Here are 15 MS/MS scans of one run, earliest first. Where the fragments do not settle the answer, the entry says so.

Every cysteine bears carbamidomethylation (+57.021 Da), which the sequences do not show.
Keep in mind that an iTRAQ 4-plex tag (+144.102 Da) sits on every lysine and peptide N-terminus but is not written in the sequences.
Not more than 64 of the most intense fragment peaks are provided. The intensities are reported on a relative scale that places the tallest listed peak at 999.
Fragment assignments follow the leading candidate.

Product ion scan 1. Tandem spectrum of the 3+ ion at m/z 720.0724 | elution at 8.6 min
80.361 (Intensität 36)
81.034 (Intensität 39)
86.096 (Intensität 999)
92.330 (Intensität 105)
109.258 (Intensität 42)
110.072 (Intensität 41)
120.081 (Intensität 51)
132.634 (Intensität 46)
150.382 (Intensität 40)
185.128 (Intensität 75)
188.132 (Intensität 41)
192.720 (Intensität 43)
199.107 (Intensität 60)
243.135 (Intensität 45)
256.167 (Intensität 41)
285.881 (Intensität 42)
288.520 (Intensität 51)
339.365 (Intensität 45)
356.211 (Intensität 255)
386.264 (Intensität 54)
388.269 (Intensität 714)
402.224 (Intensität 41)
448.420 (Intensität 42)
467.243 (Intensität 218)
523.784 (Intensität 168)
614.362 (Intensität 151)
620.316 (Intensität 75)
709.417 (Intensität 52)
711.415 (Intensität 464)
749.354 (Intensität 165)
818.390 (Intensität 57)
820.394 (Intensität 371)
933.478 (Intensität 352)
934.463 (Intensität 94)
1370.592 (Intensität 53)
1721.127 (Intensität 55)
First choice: unknown

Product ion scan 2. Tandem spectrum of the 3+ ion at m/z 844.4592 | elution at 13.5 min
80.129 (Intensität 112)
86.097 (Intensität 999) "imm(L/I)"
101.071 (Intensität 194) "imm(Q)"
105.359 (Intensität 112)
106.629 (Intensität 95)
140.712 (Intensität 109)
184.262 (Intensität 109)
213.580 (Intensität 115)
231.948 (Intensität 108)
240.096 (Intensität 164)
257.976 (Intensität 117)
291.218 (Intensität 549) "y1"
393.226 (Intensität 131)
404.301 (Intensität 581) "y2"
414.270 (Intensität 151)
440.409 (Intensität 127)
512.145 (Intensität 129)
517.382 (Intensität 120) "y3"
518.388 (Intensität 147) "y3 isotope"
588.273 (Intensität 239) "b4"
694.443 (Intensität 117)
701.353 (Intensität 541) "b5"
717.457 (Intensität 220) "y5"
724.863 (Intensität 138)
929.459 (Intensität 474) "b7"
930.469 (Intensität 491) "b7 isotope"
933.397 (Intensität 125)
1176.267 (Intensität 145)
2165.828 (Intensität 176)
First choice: ADEQILDIGDASAQELAEILK as its M+1 isotope, 90%
Matched intensity: 67%
Residues the ladder does not order: A1-Q4, L6-D7, I8-L16, A17-E18

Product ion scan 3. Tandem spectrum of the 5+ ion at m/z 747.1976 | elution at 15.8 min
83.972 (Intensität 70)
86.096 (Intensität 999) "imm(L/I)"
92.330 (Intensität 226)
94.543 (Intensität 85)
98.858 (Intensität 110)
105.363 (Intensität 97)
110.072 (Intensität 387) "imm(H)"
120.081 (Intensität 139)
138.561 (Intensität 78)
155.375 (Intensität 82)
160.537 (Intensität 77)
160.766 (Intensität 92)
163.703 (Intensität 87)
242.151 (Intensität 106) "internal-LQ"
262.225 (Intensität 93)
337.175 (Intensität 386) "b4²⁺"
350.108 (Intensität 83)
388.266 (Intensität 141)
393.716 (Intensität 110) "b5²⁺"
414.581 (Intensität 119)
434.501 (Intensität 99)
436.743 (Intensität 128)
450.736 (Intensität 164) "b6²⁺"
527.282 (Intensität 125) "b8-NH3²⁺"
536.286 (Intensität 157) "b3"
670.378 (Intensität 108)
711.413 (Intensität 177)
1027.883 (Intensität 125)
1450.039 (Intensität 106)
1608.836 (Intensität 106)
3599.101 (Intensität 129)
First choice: DYIHINIGALELSANHNILQIVDVCHDVEK as its M+1 isotope, 45%; DYIHINIGALELSAN(deam)HNILQIVDVCHDVEK, 5%; DYIHINIGALELSANHN(deam)ILQIVDVCHDVEK, 5%

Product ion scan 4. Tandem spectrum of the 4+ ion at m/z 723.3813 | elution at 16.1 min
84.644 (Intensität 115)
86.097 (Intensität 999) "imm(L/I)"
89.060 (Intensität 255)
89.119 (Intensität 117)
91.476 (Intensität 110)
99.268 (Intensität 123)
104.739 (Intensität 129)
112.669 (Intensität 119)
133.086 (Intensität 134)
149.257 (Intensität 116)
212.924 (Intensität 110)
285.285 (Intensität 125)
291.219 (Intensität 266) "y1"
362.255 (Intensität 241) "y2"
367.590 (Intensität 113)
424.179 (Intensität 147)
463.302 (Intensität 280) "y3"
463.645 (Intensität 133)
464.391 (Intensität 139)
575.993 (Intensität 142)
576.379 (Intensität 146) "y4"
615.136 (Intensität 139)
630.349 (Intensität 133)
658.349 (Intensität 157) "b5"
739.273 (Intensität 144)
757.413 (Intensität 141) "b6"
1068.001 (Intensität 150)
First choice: VN(deam)GELVDACDLIENDAQLSIITAK, 85%
Matched intensity: 45%
Residues the ladder does not order: V1-L5, D7-I20

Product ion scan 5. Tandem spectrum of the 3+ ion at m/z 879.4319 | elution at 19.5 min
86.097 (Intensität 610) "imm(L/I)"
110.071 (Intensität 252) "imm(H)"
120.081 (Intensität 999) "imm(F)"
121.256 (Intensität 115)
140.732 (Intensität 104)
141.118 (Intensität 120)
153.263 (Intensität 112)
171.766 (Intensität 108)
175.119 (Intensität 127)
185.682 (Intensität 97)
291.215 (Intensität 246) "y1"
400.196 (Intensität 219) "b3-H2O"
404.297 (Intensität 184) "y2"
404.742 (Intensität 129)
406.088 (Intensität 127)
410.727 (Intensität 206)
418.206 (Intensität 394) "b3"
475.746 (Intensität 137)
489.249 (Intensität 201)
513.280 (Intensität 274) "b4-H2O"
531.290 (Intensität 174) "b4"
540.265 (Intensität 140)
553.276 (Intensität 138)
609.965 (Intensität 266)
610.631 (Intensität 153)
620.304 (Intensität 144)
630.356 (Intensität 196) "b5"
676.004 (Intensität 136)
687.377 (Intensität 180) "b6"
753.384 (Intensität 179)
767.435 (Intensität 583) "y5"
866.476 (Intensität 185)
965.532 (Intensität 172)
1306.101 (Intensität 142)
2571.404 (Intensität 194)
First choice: DASIVGFFDDSFSEAHSEFLK, 90%
Matched intensity: 56%
Residues the ladder does not order: D1-S3, F7-H16, S17-F19

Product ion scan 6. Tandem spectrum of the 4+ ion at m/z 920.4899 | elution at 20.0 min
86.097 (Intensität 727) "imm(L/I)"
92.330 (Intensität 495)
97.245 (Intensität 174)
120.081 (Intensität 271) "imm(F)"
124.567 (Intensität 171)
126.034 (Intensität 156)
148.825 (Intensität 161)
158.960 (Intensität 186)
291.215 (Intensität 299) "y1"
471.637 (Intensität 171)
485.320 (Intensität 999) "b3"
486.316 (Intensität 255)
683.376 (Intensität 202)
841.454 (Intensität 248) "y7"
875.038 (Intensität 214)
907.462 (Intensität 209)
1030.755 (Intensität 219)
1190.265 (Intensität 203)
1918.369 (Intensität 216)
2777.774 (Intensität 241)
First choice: VLQPPPEQENVQYAGLDFEAILLQPGSPPDK as its M+1 isotope, 45%; VLQPPPEQEN(deam)VQYAGLDFEAILLQPGSPPDK, 10%

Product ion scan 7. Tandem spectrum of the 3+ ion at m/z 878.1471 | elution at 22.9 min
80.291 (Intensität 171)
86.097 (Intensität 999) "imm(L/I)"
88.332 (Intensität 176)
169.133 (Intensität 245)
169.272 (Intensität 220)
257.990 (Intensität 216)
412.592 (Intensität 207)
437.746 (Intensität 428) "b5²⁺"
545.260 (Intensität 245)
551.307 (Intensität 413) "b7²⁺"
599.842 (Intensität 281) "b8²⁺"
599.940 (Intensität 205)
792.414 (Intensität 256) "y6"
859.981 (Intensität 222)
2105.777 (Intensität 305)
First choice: KVDNELNPVWNEILEFDLR as its M+1 isotope, 55%

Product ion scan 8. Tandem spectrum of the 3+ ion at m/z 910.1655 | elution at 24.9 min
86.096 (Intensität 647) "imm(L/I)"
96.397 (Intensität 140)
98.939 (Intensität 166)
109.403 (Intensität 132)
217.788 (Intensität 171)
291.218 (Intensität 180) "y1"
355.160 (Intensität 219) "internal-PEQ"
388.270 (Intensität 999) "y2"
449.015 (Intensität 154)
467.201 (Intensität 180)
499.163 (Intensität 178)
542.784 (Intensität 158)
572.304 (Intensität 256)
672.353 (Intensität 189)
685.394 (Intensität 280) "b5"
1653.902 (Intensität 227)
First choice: NLEALALDLM(ox)EPEQAVDLTLPK as its M+1 isotope, 55%

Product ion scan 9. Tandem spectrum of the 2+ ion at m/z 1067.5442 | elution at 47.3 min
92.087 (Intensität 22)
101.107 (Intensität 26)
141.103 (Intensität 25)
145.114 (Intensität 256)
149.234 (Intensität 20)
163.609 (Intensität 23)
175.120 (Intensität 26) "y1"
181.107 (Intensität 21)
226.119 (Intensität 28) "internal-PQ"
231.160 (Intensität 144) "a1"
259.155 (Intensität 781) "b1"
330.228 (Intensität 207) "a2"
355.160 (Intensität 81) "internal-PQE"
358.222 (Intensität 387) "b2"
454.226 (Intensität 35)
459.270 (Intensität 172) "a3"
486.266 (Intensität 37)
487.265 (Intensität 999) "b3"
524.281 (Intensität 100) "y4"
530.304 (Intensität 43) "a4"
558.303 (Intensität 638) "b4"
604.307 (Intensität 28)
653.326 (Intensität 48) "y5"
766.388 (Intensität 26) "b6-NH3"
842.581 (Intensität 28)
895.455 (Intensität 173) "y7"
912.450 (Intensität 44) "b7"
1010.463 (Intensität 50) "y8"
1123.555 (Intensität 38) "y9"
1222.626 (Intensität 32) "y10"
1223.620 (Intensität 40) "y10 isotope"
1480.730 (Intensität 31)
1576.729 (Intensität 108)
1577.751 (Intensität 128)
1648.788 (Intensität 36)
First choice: NVEAPQEVIDELETTFR, 99%
Matched intensity: 83%
Cleavage: one end was not made by the enzyme
Residues the ladder does not order: P5-E7, E11-L12, T14-F16

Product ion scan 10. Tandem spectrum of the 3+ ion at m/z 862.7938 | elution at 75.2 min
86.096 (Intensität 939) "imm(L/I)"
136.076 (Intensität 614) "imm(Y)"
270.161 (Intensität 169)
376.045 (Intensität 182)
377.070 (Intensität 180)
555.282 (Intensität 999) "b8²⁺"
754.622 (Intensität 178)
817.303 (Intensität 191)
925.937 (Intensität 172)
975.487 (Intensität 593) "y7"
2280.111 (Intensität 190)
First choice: EHLIDELDYILLPTEGWNK, 60%

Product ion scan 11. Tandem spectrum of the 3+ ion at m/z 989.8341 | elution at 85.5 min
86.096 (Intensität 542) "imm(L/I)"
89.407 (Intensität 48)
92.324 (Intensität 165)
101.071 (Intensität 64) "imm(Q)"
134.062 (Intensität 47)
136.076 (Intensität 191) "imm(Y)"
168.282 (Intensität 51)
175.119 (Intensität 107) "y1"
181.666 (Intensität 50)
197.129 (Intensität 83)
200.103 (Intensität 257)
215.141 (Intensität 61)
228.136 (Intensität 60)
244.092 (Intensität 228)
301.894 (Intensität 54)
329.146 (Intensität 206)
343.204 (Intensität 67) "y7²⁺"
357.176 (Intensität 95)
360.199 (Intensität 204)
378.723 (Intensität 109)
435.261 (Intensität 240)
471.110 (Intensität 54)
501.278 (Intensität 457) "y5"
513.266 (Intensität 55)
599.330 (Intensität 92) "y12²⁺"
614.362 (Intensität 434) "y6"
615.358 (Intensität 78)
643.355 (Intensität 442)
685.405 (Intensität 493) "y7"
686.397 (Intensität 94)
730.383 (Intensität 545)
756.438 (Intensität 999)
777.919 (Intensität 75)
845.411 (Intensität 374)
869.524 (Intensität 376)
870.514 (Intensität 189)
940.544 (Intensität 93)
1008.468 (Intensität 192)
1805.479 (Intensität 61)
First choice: ATFAGLYSLDVGEEGDQAIAEALAAPSR as its M+1 isotope, 50%; VRAVDADSGYNAWLSYELQPPASSAR, 5%

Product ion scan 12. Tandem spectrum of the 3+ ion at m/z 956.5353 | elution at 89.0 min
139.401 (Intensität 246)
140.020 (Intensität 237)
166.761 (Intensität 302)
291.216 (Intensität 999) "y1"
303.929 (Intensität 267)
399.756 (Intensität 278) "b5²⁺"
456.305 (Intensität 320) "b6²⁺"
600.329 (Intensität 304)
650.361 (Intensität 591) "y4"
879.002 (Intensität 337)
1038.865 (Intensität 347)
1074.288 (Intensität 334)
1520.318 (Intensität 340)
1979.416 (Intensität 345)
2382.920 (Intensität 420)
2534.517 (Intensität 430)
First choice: GKPNIIVLTMDDLGYGQLPFDK as its M+1 isotope, 60%

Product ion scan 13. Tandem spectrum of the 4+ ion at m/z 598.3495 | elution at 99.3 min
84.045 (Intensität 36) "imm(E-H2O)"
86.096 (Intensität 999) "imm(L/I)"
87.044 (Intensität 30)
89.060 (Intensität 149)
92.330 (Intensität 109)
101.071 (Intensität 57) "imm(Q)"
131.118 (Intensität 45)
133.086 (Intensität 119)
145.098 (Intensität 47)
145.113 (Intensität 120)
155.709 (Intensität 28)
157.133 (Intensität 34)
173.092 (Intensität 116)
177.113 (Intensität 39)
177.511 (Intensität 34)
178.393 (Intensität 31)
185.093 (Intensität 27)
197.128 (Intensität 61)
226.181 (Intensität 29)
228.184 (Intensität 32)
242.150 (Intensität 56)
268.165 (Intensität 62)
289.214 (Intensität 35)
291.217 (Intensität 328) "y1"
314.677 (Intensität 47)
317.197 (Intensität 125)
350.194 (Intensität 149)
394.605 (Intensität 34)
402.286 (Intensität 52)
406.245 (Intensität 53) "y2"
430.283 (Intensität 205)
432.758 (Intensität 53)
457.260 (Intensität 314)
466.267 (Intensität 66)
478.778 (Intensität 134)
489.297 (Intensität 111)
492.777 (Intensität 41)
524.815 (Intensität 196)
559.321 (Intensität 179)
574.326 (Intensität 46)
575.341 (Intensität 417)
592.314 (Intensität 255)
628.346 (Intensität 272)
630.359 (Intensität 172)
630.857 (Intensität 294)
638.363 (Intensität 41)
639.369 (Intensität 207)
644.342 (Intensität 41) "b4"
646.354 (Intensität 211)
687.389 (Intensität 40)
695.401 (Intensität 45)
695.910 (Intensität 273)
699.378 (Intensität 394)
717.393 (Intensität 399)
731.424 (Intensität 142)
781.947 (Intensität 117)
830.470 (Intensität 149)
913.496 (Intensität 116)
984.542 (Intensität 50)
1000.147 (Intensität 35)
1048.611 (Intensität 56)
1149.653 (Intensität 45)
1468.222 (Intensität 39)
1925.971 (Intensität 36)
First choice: EEQIVQLLNSVQAKNDK as its M+2 isotope, 40%; EEQIVQLLNSVQAKN(deam)DK as its M+1 isotope, 25%

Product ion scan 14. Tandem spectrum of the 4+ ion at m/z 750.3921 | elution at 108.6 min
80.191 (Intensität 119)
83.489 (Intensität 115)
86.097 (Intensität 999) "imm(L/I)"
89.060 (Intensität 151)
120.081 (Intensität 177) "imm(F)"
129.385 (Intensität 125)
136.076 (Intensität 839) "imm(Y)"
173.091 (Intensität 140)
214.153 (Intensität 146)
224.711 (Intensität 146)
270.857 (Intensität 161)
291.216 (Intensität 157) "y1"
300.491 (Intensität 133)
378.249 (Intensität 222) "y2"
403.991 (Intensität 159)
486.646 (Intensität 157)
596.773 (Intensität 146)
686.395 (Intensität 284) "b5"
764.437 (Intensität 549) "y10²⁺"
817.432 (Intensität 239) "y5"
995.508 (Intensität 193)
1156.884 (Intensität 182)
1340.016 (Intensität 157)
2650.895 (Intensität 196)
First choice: GLIEEM(ox)ASAYEDPKEVIEFYSK as its M+2 isotope, 60%

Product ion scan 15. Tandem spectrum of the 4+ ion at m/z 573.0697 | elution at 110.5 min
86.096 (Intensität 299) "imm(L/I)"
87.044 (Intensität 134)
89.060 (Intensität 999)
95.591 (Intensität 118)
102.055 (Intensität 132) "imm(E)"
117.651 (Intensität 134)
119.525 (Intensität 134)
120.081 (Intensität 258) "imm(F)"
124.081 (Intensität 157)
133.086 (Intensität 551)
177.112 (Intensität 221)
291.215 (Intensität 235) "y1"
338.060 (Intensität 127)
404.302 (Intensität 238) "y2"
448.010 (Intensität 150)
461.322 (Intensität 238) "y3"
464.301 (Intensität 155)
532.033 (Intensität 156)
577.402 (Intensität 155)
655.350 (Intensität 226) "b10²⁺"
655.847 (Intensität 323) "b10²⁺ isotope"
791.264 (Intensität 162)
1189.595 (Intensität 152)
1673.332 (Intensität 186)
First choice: TSQDLIHQLEVFAAEGLK as its M+2 isotope, 55%

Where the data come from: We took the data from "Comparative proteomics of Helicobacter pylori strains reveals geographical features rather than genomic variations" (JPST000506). Sample details: organism: Helicobacter pylori. For digestion, trypsin was used.